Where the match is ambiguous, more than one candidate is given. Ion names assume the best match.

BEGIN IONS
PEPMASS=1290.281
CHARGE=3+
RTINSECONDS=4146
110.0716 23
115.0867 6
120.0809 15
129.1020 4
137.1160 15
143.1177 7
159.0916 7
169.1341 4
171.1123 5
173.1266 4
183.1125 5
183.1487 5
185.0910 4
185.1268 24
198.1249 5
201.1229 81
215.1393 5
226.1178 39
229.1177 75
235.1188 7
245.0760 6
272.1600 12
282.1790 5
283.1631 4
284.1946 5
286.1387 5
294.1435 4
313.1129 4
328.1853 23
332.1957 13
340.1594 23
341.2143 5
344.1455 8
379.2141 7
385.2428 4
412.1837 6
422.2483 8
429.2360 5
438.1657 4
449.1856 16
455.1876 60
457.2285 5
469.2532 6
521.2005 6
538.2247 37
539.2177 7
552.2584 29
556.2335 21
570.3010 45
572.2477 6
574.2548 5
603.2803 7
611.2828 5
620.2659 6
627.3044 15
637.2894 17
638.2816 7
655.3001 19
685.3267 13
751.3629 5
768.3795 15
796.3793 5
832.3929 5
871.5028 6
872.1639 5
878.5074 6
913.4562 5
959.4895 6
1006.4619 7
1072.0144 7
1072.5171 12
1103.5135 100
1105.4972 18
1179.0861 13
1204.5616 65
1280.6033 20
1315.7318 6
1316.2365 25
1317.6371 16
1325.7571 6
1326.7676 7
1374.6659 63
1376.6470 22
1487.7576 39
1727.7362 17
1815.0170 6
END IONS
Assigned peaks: y9 1103.51; a2 201.12; b2 229.12; y10 1204.56; y12 1374.67; int(PQND) 455.19; y4 570.30; y13 1487.76; int(PQ) 226.12; y9++ 552.26; y1 185.13; H immonium 110.07; b3 328.19; int(PQN) 340.16; int(PQNDT) 556.23; int(PQNDTV) 655.30; y11 1317.64; F immonium 120.08; y2 332.20; y5 685.33; int(GIT) 272.16; int(VED) 344.15; int(K(+8)GEV) 422.25; y8 1006.46; int(IG-CO) 143.12; y3 469.25; b5 572.25; int(ED) 245.08; int(IG) 171.11; y6 832.39; int(IGI) 284.19; int(GEV) 286.14; b4 457.23; a4 429.24; int(IT) 215.14; int(PQ-CO) 198.12; int(IGIT) 385.24; int(PS) 185.09
Best hit: DIVEDEDDDFLK(+8)GEVPQNDTVIGITPSSFDTHFR(+10)
Posterior probability: 0.90
Not ruled out: -
Chemical formula: C156[13C]12H252N36[15N]6O62
Matched intensity: 67%
Cleavages seen: 16 of 33
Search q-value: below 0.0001
Protein match: RNA polymerase I-specific transcription initiation factor RRN3 (RRN3, Q9NYV6)
Organism: Homo sapiens
Stretches of unproven order: D1-I2, E6-V21

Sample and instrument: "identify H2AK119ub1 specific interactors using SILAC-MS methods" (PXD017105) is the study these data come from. Sample organism: Homo sapiens. For digestion, trypsin was used. How were the spectra acquired? On Q Exactive, using HCD.